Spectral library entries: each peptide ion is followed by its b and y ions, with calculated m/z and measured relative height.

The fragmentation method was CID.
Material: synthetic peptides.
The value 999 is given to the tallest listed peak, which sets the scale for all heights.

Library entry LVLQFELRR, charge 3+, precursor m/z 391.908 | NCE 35
166.114 1 y2^2+
175.119 18 y1
213.160 999 b2
222.656 82 y3^2+
287.177 17 y4^2+
326.244 44 b3
331.220 2 y2
360.711 126 y5^2+
424.741 413 y6^2+
444.304 7 y3
454.302 13 b4
481.283 129 y7^2+
500.303 4 b8^2+
530.817 517 y8^2+
573.347 1 y4
601.371 4 b5
720.415 1 y5
730.413 14 b6

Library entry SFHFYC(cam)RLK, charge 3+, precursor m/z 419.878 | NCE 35
147.113 10 y1
235.108 48 b2
260.121 4 b4^2+
260.197 4 y2
288.668 8 y4^2+
370.200 19 y5^2+
372.167 32 b3
416.298 1 y3
443.734 142 y6^2+
499.719 28 b7^2+
512.263 999 y7^2+
519.235 6 b4
556.261 49 b8^2+
576.329 27 y4
585.797 48 y8^2+
682.298 5 b5
739.392 32 y5
886.460 14 y6
998.430 1 b7

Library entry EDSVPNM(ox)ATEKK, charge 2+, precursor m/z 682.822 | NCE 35
245.077 12 b2
275.208 40 y2
332.109 54 b3
362.189 1 y6^2+
404.250 16 y3
419.210 3 y7^2+
431.177 38 b4
467.737 332 y8^2+
505.298 20 y4
517.271 54 y9^2+
528.230 5 b5
560.787 400 y10^2+
576.335 22 y5
609.769 14 b11^2+
618.300 96 y11^2+
642.273 303 b6
723.371 24 y6
789.308 14 b7
837.413 32 y7
860.345 4 b8
934.466 999 y8
961.393 4 b9
1033.535 21 y9
1090.436 25 b10
1120.567 16 y10
1218.531 18 b11
1235.594 3 y11

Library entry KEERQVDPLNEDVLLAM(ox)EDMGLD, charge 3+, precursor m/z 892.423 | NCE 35
258.145 4 b2
272.148 2 b4^2+
304.150 23 y3
336.177 5 b5^2+
385.711 31 b6^2+
387.187 16 b3
435.191 28 y4
443.225 242 b7^2+
543.289 22 b4
548.293 91 b9^2+
550.218 25 y5
605.315 108 b10^2+
669.836 75 b11^2+
671.347 39 b5
679.260 48 y6
727.350 181 b12^2+
770.416 103 b6
776.884 586 b13^2+
826.296 243 y7
833.426 799 b14^2+
885.442 62 b7
897.333 16 y8
925.486 438 b16^2+
982.495 9 b8
999.004 169 b17^2+
1010.417 210 y9
1063.525 142 b18^2+
1095.579 27 b9
1121.039 263 b19^2+
1123.501 195 y10
1186.559 436 b20^2+
1209.562 30 y21^2+
1209.622 30 b10
1215.070 999 b21^2+
1222.569 70 y11
1271.612 81 b22^2+
1337.596 18 y12
1338.665 19 b11
1453.692 10 b12
1466.639 26 y13
1552.760 2 b13
1580.682 19 y14
1665.844 2 b14
1693.766 1 y15
1778.928 1 b15
1790.819 42 y16
1905.846 8 y17

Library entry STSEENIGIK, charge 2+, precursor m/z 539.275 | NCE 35
189.087 169 b2
260.197 28 y2
276.119 7 b3
317.218 178 y3
337.198 1 y6^2+
401.719 1 y7^2+
405.162 42 b4
430.302 45 y4
445.235 420 y8^2+
495.759 72 y9^2+
534.204 1 b5
544.345 53 y5
648.247 16 b6
673.388 274 y6
761.331 79 b7
802.430 174 y7
818.353 19 b8
889.463 999 y8
931.437 110 b9
990.510 2 y9

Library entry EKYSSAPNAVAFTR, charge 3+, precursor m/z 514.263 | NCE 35
175.119 12 y1
211.108 2 b3^2+
212.121 41 y3^2+
247.640 38 y4^2+
254.624 2 b4^2+
258.145 15 b2
276.167 63 y2
297.174 90 y5^2+
298.140 11 b5^2+
332.692 28 y6^2+
333.658 6 b6^2+
382.185 28 b7^2+
421.208 14 b3
423.235 389 y3
438.240 672 y8^2+
439.206 65 b8^2+
473.759 53 y9^2+
474.725 223 b9^2+
494.272 999 y4
508.240 37 b4
524.259 70 b10^2+
559.777 141 b11^2+
560.791 21 y11^2+
593.341 262 y5
595.272 51 b5
633.312 23 b12^2+
642.323 64 y12^2+
664.378 64 y6
666.309 189 b6
683.836 12 b13^2+
706.370 5 y13^2+
778.421 28 y7
875.473 16 y8
877.405 18 b8
946.510 1 y9
948.442 56 b9
1047.510 4 b10
1118.548 3 b11

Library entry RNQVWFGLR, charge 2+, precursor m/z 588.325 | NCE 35
175.119 262 y1
271.151 131 b2
288.203 58 y2
339.690 2 y5^2+
342.682 7 b5^2+
345.224 103 y3
389.224 8 y6^2+
399.210 155 b3
416.217 19 b6^2+
444.727 79 b7^2+
453.253 53 y7^2+
492.293 232 y4
498.278 338 b4
501.269 13 b8^2+
510.275 25 y8^2+
678.372 384 y5
684.358 567 b5
777.441 259 y6
831.426 555 b6
888.448 580 b7
905.499 339 y7
1001.532 999 b8
1019.542 960 y8

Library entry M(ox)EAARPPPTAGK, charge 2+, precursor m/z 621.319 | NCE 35
204.134 61 y2
275.171 81 y3
277.085 57 b2
334.192 1 y7^2+
336.660 5 b6^2+
348.122 67 b3
376.219 13 y4
385.187 13 b7^2+
412.243 4 y8^2+
419.159 34 b4
433.713 12 b8^2+
447.761 8 y9^2+
473.272 57 y5
483.280 228 y10^2+
484.237 145 b9^2+
519.755 28 b10^2+
548.266 75 b11^2+
570.325 62 y6
575.261 999 b5
667.377 829 y7
672.313 27 b6
769.366 13 b7
823.478 80 y8
866.419 2 b8
894.516 120 y9
965.553 113 y10
967.467 115 b9
1038.504 187 b10
1094.595 11 y11
1095.525 113 b11

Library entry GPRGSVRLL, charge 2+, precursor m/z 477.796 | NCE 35
155.081 16 b2
228.122 5 b5^2+
245.186 64 y2
294.197 65 y5^2+
311.183 86 b3
355.706 680 b7^2+
368.204 29 b4
400.759 157 y7^2+
401.287 157 y3
412.248 200 b8^2+
449.285 999 y8^2+
455.236 90 b5
500.355 38 y4
554.305 112 b6
587.388 53 y5
644.409 485 y6
710.406 4 b7
800.510 1 y7
823.490 13 b8

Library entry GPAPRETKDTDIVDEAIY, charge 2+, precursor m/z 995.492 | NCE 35
295.165 2 y2
323.171 1 b4
366.202 1 y3
476.746 2 b9^2+
479.272 12 b5
495.245 8 y4
527.270 5 b10^2+
584.783 19 b11^2+
608.315 22 b6
610.272 6 y5
641.314 71 y11^2+
641.325 71 b12^2+
690.859 57 b13^2+
709.340 35 y6
709.363 35 b7
748.373 204 b14^2+
756.359 15 y13^2+
812.894 129 b15^2+
822.424 13 y7
834.410 45 y14^2+
837.458 69 b8
848.413 494 b16^2+
882.936 88 y15^2+
904.955 999 b17^2+
918.455 26 y16^2+
937.451 6 y8
952.485 90 b9
966.981 4 y17^2+
1038.499 6 y9
1053.532 31 b10
1153.526 4 y10
1168.559 122 b11
1281.621 157 y11
1281.643 157 b12
1380.712 151 b13
1382.669 17 y12
1495.739 66 b14
1511.711 1 y13
1624.781 9 b15
1667.812 1 y14
1695.818 5 b16
1764.865 5 y15
1835.902 1 y16

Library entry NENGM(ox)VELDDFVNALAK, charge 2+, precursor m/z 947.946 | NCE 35
331.234 53 y3
358.136 14 b3
402.271 48 y4
415.157 22 b4
439.243 4 y8^2+
516.314 218 y5
553.298 2 y10^2+
562.193 74 b5
615.382 122 y6
661.261 108 b6
667.354 2 y12^2+
740.871 19 y13^2+
762.451 150 y7
769.382 30 y14^2+
790.304 98 b7
826.403 259 y15^2+
877.478 281 y8
890.925 53 y16^2+
903.388 95 b8
992.505 590 y9
1018.415 97 b9
1105.589 642 y10
1133.442 68 b10
1234.631 999 y11
1280.510 43 b11
1333.700 475 y12
1379.578 104 b12
1480.735 76 y13
1493.621 47 b13
1537.757 222 y14
1564.658 74 b14
1651.800 52 y15
1677.742 77 b15
1748.780 42 b16

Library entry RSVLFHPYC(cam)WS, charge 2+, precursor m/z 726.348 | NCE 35
244.140 6 b2
292.129 15 y2
302.184 7 b5^2+
343.209 16 b3
370.714 25 b6^2+
419.240 28 b7^2+
425.171 7 y6^2+
452.160 97 y3
456.293 54 b4
498.705 10 y7^2+
500.772 133 b8^2+
555.247 44 y8^2+
580.787 361 b9^2+
603.361 283 b5
615.223 40 y4
648.298 13 y10^2+
673.827 331 b10^2+
712.276 780 y5
740.420 999 b6
837.473 33 b7
849.335 115 y6
996.403 45 y7
1000.536 199 b8
1109.487 33 y8
1160.567 44 b9
1208.556 5 y9
1295.588 9 y10
1346.646 1 b10

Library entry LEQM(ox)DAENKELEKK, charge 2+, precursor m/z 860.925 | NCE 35
275.208 277 y2
371.193 174 b3
404.250 106 y3
444.761 55 y7^2+
517.334 371 y4
518.228 185 b4
602.314 28 y10^2+
602.761 28 b10^2+
633.255 352 b5
646.377 310 y5
659.303 89 b11^2+
675.832 146 y11^2+
704.292 69 b6
723.824 168 b12^2+
739.861 534 y12^2+
774.472 188 y6
787.872 282 b13^2+
804.383 285 y13^2+
833.335 320 b7
888.515 528 y7
947.378 70 b8
1017.557 185 y8
1075.472 163 b9
1088.595 873 y9
1203.622 308 y10
1204.515 547 b10
1317.599 495 b11
1350.657 164 y11
1446.642 999 b12
1478.716 22 y12
1574.737 141 b13